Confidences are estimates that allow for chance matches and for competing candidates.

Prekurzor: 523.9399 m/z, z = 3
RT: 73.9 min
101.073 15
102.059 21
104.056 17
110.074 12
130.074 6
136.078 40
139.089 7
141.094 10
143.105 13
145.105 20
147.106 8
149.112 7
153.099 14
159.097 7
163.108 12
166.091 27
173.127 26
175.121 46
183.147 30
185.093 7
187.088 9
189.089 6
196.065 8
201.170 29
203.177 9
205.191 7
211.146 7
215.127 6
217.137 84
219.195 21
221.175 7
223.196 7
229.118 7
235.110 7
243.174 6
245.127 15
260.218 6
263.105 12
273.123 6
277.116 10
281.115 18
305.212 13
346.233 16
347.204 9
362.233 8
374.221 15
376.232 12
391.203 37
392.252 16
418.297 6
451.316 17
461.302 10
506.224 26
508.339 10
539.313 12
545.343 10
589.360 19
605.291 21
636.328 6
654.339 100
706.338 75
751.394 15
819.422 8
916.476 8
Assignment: (itraq8)-SFDPITVDTDR
Match confidence: very strong, 99%
Alternatives: nothing close
Molecular formula: C61[13C]7H108N17[15N]O24 | Calculated monoisotopic mass: 1568.7989 Da | Mass error: -0.7 ppm | Intensity explained: 31% | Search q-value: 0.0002 | Precursor neutral mass: 1568.798 Da | Stretches of unproven order: S1-F2, D8-D10
Fragment assignments: 175.121 y1 | 506.224 y4 | 605.291 y5 | 706.338 y6 | 819.422 y7 | 916.476 y8 | 539.313 b2 | 654.339 b3 | 751.394 b4 | 273.123 y2-NH3 | 636.328 b3-H2O | 305.212 tag ion

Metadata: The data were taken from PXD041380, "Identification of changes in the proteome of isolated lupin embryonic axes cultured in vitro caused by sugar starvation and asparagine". The study covers Lupinus albus and Lupinus mutabilis. Experimental condition: material: embryonic axes; time: 96 h in vitro culture; medium: Heller medium. The enzyme used for digestion was trypsin. For these measurements the instrument was Q Exactive.